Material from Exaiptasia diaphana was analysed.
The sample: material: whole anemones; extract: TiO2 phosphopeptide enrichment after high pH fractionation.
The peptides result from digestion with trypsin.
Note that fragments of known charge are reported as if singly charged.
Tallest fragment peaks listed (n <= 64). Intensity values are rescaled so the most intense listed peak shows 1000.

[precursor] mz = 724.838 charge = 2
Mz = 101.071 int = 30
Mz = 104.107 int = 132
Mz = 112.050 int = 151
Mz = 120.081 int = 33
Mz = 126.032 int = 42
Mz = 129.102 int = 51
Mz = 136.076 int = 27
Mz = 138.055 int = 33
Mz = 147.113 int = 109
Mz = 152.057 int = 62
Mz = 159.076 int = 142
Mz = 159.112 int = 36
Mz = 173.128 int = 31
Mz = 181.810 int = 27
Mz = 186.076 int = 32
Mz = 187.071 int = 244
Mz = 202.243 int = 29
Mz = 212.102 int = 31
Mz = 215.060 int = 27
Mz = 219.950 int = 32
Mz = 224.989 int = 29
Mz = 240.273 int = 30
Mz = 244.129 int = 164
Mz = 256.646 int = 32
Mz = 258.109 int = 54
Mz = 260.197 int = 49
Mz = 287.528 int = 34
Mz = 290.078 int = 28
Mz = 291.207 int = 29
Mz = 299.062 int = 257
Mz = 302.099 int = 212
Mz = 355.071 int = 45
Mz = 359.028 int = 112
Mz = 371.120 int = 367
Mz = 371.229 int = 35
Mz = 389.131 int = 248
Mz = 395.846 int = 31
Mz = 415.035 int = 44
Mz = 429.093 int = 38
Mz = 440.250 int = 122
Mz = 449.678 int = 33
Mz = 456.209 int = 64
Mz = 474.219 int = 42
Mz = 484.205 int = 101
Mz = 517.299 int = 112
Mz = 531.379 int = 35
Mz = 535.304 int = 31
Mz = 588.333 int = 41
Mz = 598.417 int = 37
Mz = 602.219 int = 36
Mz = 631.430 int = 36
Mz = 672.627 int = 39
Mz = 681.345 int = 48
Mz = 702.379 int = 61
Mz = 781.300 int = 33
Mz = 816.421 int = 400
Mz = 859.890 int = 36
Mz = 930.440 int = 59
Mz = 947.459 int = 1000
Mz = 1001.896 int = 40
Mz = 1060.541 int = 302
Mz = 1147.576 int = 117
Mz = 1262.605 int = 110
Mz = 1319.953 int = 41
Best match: DADSIMNNAEQLK (almost certain)
Mods: none
Formula: C58H97N17O24S
Calculated monoisotopic mass: 1447.6613 Da
Intensity explained: 63%
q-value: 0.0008
Protein match: Inorganic pyrophosphatase (A0A913WX55)
Taxon: Exaiptasia diaphana
Precursor neutral mass: 1447.661 Da
Residues whose order the peaks leave open: D1-A2, E10-Q11
Peak annotations: 101.071 -> imm. Q | 129.102 -> y(1)-H2O | 147.113 -> y(1) | 159.076 -> a(2) | 187.071 -> b(2) | 258.109 -> internal EQ | 260.197 -> y(2) | 302.099 -> b(3) | 371.120 -> b(4)-H2O | 371.229 -> y(3)-NH3 | 389.131 -> b(4) | 484.205 -> b(5)-H2O | 517.299 -> y(4) | 588.333 -> y(5) | 702.379 -> y(6) | 816.421 -> y(7) | 930.440 -> y(8)-NH3 | 947.459 -> y(8) | 1060.541 -> y(9) | 1147.576 -> y(10) | 1262.605 -> y(11)